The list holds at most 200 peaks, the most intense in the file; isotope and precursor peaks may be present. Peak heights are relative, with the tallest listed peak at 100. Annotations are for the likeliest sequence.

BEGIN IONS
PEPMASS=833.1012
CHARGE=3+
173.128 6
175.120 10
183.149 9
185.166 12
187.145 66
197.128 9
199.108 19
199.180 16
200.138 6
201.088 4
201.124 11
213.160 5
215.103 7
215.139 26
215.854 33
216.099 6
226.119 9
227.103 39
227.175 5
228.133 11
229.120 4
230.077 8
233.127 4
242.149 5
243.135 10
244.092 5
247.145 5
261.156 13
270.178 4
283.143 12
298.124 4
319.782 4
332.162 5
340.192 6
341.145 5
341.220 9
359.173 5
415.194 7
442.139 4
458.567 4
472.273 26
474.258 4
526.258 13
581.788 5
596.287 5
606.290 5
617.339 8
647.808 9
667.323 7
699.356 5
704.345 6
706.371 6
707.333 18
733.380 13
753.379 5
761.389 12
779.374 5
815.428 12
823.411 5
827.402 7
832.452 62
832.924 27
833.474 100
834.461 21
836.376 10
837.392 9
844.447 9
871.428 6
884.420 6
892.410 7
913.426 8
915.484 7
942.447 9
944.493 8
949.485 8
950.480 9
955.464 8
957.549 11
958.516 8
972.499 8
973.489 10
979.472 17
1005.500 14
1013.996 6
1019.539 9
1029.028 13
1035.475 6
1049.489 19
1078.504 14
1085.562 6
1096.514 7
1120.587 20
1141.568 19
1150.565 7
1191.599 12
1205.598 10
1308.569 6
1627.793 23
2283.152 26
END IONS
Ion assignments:
m/z 187.145: a2
m/z 197.128: b2-H2O
m/z 215.139: b2
m/z 243.135: y4-H2O 2+
m/z 261.156: y2
m/z 341.220: internal LQV
m/z 617.339: y10 2+
m/z 699.356: y6-NH3
m/z 844.447: y7
m/z 957.549: y8
m/z 972.499: y16 2+
m/z 1029.028: y17 2+
m/z 1120.587: y9
m/z 2283.152: y19
Ranking:
1. TIPEIN[+0.9840]ESLEHLYLQVNEINK, probability 0.70
Precursor neutral mass: 2496.282 Da

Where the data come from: Derived from Danio rerio. The sample: material: regenerating mandible tissue. The protease here was trypsin. Instrument | Q Exactive HF. Fragment m/z values are singly charged equivalents where a charge could be assigned, and as recorded otherwise.